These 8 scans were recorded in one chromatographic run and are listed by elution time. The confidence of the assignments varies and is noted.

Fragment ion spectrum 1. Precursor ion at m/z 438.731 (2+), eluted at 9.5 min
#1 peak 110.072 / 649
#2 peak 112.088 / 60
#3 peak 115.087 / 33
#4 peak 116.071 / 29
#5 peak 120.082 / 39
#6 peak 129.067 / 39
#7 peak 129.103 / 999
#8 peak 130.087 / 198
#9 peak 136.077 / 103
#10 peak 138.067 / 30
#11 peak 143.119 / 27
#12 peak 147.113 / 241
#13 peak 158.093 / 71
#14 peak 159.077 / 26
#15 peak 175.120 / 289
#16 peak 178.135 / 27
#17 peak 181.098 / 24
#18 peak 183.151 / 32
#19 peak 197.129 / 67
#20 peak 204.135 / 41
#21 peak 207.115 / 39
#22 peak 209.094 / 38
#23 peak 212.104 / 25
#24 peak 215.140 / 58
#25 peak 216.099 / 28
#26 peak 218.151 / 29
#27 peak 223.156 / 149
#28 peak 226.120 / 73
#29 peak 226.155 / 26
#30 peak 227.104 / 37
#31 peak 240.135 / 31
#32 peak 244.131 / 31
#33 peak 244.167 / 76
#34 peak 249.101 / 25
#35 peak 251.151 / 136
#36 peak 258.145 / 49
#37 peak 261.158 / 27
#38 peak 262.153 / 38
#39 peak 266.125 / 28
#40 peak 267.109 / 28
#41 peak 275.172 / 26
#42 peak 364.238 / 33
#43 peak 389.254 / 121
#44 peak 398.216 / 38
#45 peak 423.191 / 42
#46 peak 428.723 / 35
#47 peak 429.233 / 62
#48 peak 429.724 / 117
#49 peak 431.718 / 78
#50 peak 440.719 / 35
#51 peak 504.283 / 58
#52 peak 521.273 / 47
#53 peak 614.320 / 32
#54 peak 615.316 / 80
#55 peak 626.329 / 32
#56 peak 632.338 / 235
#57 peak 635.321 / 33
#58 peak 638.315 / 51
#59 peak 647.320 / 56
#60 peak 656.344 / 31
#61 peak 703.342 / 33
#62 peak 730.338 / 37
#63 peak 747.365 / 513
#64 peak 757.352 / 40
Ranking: none found

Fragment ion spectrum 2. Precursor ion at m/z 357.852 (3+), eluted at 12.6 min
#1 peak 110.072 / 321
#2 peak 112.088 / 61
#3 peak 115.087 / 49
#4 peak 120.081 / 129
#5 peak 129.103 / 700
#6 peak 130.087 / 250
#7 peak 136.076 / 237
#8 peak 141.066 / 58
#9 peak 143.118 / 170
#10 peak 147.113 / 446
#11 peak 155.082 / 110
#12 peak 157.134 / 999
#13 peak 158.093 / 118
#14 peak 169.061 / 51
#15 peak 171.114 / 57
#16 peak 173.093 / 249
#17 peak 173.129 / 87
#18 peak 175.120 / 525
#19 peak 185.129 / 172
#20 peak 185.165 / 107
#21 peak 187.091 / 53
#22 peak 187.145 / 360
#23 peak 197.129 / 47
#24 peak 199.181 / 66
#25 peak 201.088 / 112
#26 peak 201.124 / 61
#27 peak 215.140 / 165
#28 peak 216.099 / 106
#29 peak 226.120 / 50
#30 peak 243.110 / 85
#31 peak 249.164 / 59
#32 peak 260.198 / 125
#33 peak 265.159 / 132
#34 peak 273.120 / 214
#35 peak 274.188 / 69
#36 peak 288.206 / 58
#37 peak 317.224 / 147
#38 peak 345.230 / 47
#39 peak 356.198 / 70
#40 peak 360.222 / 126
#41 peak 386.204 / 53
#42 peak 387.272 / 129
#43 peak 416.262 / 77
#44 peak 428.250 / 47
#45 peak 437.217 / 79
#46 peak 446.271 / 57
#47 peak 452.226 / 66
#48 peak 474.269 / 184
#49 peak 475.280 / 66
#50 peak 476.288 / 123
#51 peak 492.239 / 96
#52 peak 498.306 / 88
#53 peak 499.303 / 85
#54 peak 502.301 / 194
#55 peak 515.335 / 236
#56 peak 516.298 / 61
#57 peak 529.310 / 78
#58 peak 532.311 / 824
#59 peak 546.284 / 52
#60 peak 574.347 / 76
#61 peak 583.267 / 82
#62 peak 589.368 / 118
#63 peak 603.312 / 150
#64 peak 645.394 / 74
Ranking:
  NEAIDSPAVR [35%]
Ion assignments: y1 at 175.120 | y5++ at 265.159 | y1-NH3 at 158.093 | a2 at 216.099 | y5 at 529.310 | y2 at 274.188 | imm(R-NH3) at 112.088 | y3 at 345.230

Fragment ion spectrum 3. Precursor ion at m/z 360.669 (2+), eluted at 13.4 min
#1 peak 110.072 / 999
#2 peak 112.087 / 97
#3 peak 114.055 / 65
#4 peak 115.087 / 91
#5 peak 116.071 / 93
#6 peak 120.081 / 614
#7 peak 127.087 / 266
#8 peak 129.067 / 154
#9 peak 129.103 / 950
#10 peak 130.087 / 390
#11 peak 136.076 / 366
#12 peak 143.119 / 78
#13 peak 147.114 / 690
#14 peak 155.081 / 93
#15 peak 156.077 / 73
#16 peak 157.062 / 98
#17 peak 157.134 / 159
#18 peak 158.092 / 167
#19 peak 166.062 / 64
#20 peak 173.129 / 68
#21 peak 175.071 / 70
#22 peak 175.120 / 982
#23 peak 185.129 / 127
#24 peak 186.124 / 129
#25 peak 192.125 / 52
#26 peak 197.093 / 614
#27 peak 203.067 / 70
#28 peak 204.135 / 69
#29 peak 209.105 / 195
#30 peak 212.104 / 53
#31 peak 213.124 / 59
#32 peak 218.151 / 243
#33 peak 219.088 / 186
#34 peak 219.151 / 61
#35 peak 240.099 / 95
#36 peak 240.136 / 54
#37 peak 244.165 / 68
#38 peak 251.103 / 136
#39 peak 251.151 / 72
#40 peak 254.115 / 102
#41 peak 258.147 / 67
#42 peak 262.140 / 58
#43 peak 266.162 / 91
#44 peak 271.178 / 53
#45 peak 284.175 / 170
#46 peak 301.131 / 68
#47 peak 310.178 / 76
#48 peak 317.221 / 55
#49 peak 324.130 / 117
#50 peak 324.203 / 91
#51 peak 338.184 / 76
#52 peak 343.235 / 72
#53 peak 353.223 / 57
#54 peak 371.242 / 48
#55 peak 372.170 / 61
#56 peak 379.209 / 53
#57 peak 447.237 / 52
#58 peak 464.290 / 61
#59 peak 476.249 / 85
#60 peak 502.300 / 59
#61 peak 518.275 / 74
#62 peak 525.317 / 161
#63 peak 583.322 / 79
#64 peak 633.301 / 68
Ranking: no peptide assigned

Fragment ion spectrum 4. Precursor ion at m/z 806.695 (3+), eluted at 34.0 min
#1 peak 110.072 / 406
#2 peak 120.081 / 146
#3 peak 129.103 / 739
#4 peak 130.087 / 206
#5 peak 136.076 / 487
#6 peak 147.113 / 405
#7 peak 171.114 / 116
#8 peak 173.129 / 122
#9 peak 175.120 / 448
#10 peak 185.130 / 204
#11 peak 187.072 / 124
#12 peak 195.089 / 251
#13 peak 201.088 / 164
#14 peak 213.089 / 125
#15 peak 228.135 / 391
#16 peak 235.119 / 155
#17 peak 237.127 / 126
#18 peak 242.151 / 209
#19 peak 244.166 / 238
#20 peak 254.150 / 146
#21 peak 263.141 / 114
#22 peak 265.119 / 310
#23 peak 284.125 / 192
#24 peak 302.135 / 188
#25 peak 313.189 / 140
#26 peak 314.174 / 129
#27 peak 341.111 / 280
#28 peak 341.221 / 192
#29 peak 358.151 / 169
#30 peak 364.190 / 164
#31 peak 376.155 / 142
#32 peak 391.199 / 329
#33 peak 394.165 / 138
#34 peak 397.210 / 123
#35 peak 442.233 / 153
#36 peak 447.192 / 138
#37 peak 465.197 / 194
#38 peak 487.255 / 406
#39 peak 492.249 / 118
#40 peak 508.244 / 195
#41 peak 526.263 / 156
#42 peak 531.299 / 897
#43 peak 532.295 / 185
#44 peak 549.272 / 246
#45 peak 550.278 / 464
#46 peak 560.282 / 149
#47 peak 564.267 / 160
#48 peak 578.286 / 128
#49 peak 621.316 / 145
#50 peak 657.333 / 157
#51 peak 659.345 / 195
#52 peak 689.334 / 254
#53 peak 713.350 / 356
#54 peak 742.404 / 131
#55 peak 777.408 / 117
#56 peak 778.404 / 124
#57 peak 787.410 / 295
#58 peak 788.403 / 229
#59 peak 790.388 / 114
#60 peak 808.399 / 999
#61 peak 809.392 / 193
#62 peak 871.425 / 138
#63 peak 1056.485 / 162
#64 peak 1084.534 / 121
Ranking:
  GETSQDVTMAENVNAGTPEPENK [90%]
Chemical formula: C97H156N28O42S | Explained intensity: 17% | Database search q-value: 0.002 | Order taken from the database: G1-E2, T3-N12, V13-A15, G16-T17, P18-E19, P20-N22
Ion assignments: y1-H2O at 129.103 | y4 at 487.255 | y1 at 147.113 | y6 at 713.350 | y1-NH3 at 130.087 | y8 at 871.425 | y11++ at 578.286 | b2 at 187.072

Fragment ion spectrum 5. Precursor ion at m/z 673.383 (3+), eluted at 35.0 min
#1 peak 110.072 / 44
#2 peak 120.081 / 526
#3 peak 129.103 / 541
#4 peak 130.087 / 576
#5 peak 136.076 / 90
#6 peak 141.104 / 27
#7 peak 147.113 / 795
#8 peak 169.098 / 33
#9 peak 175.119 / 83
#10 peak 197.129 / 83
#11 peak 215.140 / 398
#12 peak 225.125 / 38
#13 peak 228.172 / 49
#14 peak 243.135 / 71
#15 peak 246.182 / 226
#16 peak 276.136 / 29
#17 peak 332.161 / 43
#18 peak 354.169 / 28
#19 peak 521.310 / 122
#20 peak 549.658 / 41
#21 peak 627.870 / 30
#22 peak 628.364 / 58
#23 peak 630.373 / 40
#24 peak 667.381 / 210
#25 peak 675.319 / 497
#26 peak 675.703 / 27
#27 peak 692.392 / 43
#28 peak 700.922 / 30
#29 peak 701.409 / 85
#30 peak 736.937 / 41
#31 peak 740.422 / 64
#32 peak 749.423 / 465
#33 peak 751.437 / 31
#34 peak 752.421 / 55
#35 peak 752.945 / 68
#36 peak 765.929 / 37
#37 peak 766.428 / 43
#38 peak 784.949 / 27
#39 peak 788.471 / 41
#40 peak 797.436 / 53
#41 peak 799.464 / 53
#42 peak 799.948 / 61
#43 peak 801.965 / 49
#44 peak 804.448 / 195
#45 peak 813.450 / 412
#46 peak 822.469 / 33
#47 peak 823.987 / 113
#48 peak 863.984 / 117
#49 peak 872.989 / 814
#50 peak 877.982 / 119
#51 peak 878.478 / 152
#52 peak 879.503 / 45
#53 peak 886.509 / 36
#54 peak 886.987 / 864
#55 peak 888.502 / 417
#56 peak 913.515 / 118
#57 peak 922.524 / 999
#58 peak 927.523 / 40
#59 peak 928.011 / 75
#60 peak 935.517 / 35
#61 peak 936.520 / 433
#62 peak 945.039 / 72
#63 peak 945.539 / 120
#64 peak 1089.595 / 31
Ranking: none found

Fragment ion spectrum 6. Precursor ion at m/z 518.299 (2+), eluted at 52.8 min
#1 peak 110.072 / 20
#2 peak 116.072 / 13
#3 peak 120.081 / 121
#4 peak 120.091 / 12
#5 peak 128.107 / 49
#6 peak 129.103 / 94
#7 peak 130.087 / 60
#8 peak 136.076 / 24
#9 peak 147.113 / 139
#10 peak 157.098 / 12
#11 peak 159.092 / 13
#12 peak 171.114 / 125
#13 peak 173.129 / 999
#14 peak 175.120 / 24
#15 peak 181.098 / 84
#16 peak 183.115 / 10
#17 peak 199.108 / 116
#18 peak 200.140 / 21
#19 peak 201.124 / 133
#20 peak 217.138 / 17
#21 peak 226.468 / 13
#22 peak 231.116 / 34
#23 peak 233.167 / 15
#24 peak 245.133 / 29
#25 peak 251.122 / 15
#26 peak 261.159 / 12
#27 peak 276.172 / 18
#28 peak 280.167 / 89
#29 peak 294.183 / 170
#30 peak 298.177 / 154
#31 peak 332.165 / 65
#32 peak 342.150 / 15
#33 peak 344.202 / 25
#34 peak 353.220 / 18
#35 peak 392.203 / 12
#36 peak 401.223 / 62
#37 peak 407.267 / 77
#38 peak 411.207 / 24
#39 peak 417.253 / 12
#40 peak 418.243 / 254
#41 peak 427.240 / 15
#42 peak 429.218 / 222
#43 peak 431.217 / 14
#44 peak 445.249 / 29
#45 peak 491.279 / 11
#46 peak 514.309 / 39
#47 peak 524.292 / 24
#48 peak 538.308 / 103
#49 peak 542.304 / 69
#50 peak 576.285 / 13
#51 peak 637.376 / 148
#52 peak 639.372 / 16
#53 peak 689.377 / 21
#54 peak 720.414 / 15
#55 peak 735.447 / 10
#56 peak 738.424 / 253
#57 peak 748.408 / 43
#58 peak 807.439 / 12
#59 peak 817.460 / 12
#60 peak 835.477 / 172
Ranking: unassigned

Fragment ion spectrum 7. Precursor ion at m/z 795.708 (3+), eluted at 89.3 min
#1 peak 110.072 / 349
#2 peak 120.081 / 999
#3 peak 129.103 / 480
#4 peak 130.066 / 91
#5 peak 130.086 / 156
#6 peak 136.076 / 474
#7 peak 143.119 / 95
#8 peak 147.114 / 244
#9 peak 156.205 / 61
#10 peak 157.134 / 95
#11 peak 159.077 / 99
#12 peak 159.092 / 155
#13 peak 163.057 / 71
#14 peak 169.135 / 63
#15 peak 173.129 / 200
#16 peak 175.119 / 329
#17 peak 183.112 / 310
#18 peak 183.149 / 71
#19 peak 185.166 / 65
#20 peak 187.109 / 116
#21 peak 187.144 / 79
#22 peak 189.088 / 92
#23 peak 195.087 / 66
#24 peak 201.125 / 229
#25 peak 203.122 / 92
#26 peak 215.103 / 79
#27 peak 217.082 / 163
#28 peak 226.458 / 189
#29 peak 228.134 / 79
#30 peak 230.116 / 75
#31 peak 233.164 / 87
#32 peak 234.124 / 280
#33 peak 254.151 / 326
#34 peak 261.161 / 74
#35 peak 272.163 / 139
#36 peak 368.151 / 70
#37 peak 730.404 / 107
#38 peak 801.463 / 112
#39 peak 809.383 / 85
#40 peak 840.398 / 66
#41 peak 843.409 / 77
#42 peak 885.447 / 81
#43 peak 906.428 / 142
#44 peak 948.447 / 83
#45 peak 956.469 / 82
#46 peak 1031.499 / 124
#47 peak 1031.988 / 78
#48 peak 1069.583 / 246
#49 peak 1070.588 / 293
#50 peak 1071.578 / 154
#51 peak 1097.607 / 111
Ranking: unidentified

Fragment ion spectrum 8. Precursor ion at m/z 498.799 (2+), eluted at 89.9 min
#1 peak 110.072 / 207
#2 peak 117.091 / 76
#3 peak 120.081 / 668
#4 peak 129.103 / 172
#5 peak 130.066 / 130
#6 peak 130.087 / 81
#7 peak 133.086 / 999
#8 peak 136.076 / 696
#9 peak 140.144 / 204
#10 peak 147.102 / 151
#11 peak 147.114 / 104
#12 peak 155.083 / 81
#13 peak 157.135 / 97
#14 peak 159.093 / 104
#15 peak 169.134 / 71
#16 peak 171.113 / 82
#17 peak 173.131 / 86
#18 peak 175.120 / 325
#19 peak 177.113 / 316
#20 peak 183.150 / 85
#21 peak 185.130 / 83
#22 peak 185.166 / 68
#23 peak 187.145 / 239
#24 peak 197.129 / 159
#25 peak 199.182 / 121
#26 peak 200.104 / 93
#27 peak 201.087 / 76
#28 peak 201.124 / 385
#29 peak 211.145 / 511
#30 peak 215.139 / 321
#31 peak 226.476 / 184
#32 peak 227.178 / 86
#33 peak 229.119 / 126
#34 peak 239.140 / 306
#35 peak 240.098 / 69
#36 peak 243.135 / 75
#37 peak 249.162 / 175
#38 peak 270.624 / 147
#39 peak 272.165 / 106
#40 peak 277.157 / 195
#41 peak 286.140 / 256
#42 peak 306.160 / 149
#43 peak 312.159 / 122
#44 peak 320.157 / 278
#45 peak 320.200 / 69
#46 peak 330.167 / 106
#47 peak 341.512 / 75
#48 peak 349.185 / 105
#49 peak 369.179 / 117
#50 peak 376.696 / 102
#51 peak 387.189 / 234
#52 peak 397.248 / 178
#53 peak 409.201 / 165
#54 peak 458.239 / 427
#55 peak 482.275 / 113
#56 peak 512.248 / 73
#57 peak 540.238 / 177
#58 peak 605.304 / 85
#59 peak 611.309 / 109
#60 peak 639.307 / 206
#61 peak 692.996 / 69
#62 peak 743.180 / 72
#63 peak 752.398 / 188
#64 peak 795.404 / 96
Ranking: unknown

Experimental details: The proteins were cleaved with trypsin. The experiment used HCD for fragmentation.